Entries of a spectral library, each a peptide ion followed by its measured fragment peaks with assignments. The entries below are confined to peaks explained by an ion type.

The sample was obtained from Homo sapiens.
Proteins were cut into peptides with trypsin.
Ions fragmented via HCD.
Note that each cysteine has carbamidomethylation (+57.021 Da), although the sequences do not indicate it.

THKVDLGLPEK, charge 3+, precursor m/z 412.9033
86.0968 [90.9] "Imm-L/I"
88.0397 [5.3] "Imm-D"
110.0715 [18.4] "Imm-H"
129.1021 [70.1] "y1-18"
130.0861 [35.8] "y1-17"
147.1125 [52.1] "y1"
187.1073 [18.7] "y3^2+"
199.1071 [22.9] "internal-PE-28"
201.1230 [10.1] "internal-DL-28"
227.1019 [30.9] "internal-PE"
229.1182 [2.6] "internal-DL"
239.1133 [31.3] "b2"
258.1452 [15.3] "y2-18"
276.1562 [13.2] "y2"
291.1549 [11.4] "b5^2+"
338.6919 [3.1] "b6-18^2+"
343.1973 [3.1] "internal-KVD"
347.6964 [6.4] "b6^2+"
355.1982 [7.3] "y3-18"
367.2056 [7.6] "b3"
373.2071 [100.0] "y3"
379.2184 [6.3] "y10^3+"
406.9003 [2.7] "precursor-18^3+"
423.7439 [2.8] "b8-18^2+"
466.2778 [2.9] "b4"
486.2966 [6.6] "y4"
543.3135 [27.4] "y5"
563.2917 [7.4] "b5-18"
568.3223 [8.1] "y10^2+"
581.3016 [11.5] "b5"
656.3899 [8.8] "y6"
751.4047 [14.6] "b7"
771.4179 [3.2] "y7"
864.4942 [6.7] "b8"
Confidence: 99%

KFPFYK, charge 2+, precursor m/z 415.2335
120.0809 [24.4] "Imm-F"
129.1023 [100.0] "y1-18"
130.0864 [14.2] "y1-17"
136.0755 [15.9] "Imm-Y"
147.1127 [19.8] "y1"
217.1335 [16.3] "internal-FP-28"
245.1285 [35.6] "internal-FP"
248.1770 [1.3] "a2"
258.1594 [5.1] "b2-18"
259.1440 [8.5] "b2-17"
276.1698 [8.1] "b2"
277.6517 [7.1] "y4^2+"
292.1644 [6.6] "y2-18"
310.1761 [44.9] "y2"
351.1885 [1.2] "y5^2+"
392.1955 [5.7] "internal-FPF"
406.7207 [18.6] "precursor-17^2+"
408.1915 [21.0] "internal-PFY"
457.2435 [13.7] "y3"
503.2639 [1.8] "b4-17"
520.2911 [1.3] "b4"
554.2969 [86.9] "y4"
655.3610 [1.3] "a5"
683.3577 [5.7] "b5"
701.3649 [31.7] "y5"
Confidence: 98%

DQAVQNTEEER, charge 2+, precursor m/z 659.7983
143.1180 [13.9] "internal-AV-28"
171.1131 [4.4] "internal-AV"
175.1191 [22.8] "y1"
216.0977 [6.3] "a2"
226.0823 [8.0] "b2-18"
227.0663 [16.4] "b2-17"
228.1340 [3.7] "internal-VQ"
243.1088 [3.2] "internal-QN"
244.0928 [100.0] "b2"
287.1350 [3.0] "a3"
297.1201 [5.5] "b3-18"
298.1035 [11.0] "b3-17"
304.1615 [12.8] "y2"
315.1299 [78.3] "b3"
386.2025 [5.4] "a4"
396.1877 [2.8] "b4-18"
397.1710 [3.4] "b4-17"
414.1984 [11.0] "b4"
433.2039 [9.5] "y3"
444.1948 [3.9] "y7-18^2+"
562.2476 [7.6] "y4"
663.2930 [14.4] "y5"
759.3273 [3.3] "y6-18"
760.3075 [6.0] "y6-17"
777.3371 [33.4] "y6"
887.3846 [13.0] "y7-18"
888.3699 [27.2] "y7-17"
905.3959 [76.2] "y7"
1004.4650 [36.9] "y8"
1058.4812 [6.2] "y9-17"
1075.5015 [48.6] "y9"
Confidence: 99%

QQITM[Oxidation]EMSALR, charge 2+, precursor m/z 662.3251
101.0716 [4.6] "a1"
175.1193 [15.7] "y1"
215.1395 [4.7] "internal-IT"
231.0800 [1.9] "internal-TM[Oxidation]-18"
239.1142 [14.5] "b2-18"
240.0980 [23.1] "b2-17"
249.0910 [2.0] "internal-TM[Oxidation]"
257.1246 [19.0] "b2"
277.0857 [1.8] "internal-M[Oxidation]E"
288.2031 [2.0] "y2"
352.1983 [4.9] "b3-18"
353.1818 [9.4] "b3-17"
359.2408 [4.5] "y3"
370.2089 [1.9] "b3"
378.1328 [6.2] "internal-TM[Oxidation]E"
427.1994 [2.6] "y7^2+"
445.7237 [1.5] "y8-64^2+"
446.2727 [18.9] "y4"
454.2307 [13.0] "b4-17"
477.7235 [11.1] "y8^2+"
525.2603 [4.3] "y9-18^2+"
534.2650 [4.8] "y9^2+"
577.3137 [18.2] "y5"
589.2883 [2.2] "y10-18^2+"
653.3192 [100.0] "precursor-18^2+"
688.3444 [1.8] "y6-18"
706.3567 [31.4] "y6"
730.3092 [5.9] "b6-17"
789.3942 [11.8] "y7-64"
853.3924 [24.8] "y7"
890.4418 [33.0] "y8-64"
954.4401 [50.2] "y8"
1003.5253 [15.8] "y9-64"
1067.5245 [26.0] "y9"
Confidence: 99%

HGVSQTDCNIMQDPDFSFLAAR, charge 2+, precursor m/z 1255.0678
175.1190 [4.5] "y1"
195.0882 [5.2] "b2"
266.1591 [2.5] "a3"
276.1462 [6.3] "b3-18"
294.1567 [6.3] "b3"
317.1929 [3.3] "y3"
664.3772 [5.2] "y6"
725.3199 [18.3] "b7"
811.4430 [35.5] "y7"
999.4039 [4.7] "b9"
1023.5264 [98.1] "y9"
1024.5300 [100.0] "y9 M+1"
1112.4741 [12.5] "b10"
1138.5594 [13.9] "y10"
1246.5553 [13.9] "precursor-17^2+"
1266.6198 [4.9] "y11"
1397.6494 [16.0] "y12"
1398.6587 [18.6] "y12 M+1"
1486.5972 [19.4] "b13"
1510.7423 [5.1] "y13"
Confidence: 99%

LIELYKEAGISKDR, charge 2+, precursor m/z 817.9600
101.0713 [4.9] "internal-AG-28"
102.0557 [9.6] "Imm-E"
129.0663 [8.2] "internal-AG"
136.0760 [35.2] "Imm-Y"
175.1196 [61.8] "y1"
199.1809 [100.0] "a2"
201.1242 [6.8] "internal-IS"
215.1404 [11.2] "internal-IE-28"
227.1760 [57.4] "b2"
243.1353 [18.5] "internal-IE"
292.1653 [9.5] "internal-YK"
356.2185 [71.4] "b3"
488.2469 [6.8] "y4-17"
505.2734 [7.7] "y4"
640.3504 [7.0] "y11^2+"
675.3763 [35.5] "y6"
746.4116 [59.2] "y7"
875.4575 [61.4] "y8"
1003.5472 [58.0] "y9"
1166.6221 [40.7] "y10"
1279.6876 [9.2] "y11"
1408.7168 [7.7] "y12"
Confidence: 99%